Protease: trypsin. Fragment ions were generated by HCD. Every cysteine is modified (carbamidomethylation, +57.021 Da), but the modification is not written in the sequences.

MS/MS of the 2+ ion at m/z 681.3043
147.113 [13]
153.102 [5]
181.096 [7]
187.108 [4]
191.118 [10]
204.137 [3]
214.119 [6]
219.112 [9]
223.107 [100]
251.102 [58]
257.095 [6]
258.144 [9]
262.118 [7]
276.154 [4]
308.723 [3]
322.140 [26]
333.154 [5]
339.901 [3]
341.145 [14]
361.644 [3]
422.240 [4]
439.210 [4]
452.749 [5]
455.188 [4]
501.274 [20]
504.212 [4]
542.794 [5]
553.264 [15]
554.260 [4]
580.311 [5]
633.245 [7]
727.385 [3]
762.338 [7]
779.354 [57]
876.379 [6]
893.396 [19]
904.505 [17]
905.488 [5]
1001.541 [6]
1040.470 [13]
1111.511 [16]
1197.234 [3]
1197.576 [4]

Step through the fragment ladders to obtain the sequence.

The precursor ion (m/z 681.3043, charge 2+) has a neutral mass of 1360.594 Da.

y series | from C-terminus | start H2O + H+ (19.018):
y1 147.113: +128.095 = K
y2 276.154: +129.041 = E
y3 439.210: +163.056 = Y
y4 553.264: +114.054 = N
y6 779.354: +226.090 = a gap (could be E + P, in either order)
y7 893.396: +114.042 = N
y8 1040.470: +147.074 = F
y9 1111.511: +71.041 = A
What remains between the final y ion and the whole peptide (MH+)? 250.09 = a gap (could be S + Y, in either order)

b series from the N-terminal end, starting value H+ (1.007):
b2 251.102: +250.095 = a gap (could be S + Y, in either order)
b3 322.140: +71.038 = A

Combined: (250.095 Da)AFN(226.090 Da)NYEK. These steps give only the mass of each gap.

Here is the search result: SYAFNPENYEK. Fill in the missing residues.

250.095: SY, 250.095 by calculation
226.090: PE, 226.095 by calculation
The peptide's calculated mass is 1360.594 Da.

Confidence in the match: 0.99
Identified fragments: 223.107: a(2), 251.102: b(2), 779.354: y(6), 322.140: b(3), 893.396: y(7), 1111.511: y(9), 553.264: y(4), 341.145: internal NPE, 1040.470: y(8), 147.113: y(1), 191.118: internal AF-CO, 258.144: y(2)-H2O, 219.112: internal AF, 762.338: y(6)-NH3, 262.118: internal FN, 876.379: y(7)-NH3, 333.154: internal AFN, 439.210: y(3), 504.212: internal PENY, 276.154: y(2), 455.188: internal NPEN